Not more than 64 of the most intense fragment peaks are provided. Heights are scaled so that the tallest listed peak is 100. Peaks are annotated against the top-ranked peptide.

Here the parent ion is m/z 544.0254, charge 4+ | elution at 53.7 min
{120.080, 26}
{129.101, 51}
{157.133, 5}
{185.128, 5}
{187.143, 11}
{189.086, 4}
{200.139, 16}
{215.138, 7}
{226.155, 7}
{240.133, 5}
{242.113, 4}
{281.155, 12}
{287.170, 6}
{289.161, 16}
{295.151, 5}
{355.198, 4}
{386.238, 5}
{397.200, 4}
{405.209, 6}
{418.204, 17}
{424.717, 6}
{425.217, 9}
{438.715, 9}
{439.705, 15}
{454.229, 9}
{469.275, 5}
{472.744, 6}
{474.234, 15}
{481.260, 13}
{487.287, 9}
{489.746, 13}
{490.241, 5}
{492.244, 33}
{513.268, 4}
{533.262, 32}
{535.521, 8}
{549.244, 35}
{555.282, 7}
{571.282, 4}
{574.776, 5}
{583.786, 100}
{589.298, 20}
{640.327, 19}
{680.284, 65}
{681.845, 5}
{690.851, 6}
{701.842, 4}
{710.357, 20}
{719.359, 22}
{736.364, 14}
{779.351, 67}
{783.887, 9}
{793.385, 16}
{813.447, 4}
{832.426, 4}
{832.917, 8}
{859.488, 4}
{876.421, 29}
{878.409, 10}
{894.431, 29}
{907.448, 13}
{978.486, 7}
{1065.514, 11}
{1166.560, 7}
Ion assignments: 289.161 = y3; 418.204 = y4; 549.244 = y5; 680.284 = y6; 779.351 = y7; 907.448 = y8; 454.229 = y8++; 978.486 = y9; 489.746 = y9++; 1065.514 = y10; 533.262 = y10++; 1166.560 = y11; 583.786 = y11++; 640.327 = y12++; 690.851 = y13++; 719.359 = y14++; 405.209 = b3; 492.244 = b4; 589.298 = b5; 295.151 = b5++; 736.364 = b6; 793.385 = b7; 397.200 = b7++; 894.431 = b8; 574.776 = y11-H2O++; 681.845 = y13-H2O++; 710.357 = y14-H2O++; 783.887 = y15-H2O++; 832.917 = y16-NH3++; 240.133 = b2-H2O; 474.234 = b4-H2O; 571.282 = b5-H2O; 876.421 = b8-H2O; 438.715 = b8-H2O++; 187.143 = internal TI-CO; 189.086 = internal TS; 200.139 = internal AK; 215.138 = internal TI; 287.170 = internal SAK; 386.238 = internal SAKV; 120.080 = imm. F
First choice: KEFSPFGTITSAKVMMEGGR
Assignment confidence: 99%
Formula: C95H153N25O29S2; Theoretical neutral mass: 2172.0707 Da; Error: +0.8 ppm; Protein's organism: Homo sapiens; Precursor neutral mass: 2172.072 Da; Order not fixed by the main ion series: K1-F3, G18-R20

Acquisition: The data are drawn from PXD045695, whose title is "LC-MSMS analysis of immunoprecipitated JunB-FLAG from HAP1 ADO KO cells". The sample was taken from Homo sapiens. Sample conditions: strain: HAP1; material: cells; genotype: ADO knockout, transfected with JUNB-FLAG plasmid; health: chronic myelogenous leukemia derived cell line; treatment: non-targeting control siRNA; dose: 25 nM siRNA; medium: IMDM; extract: JUNB-FLAG immunoprecipitation (Flag-Trap), Arg-C digest. The peptide ions were fragmented by HCD; the mass spectrometer was Orbitrap Eclipse.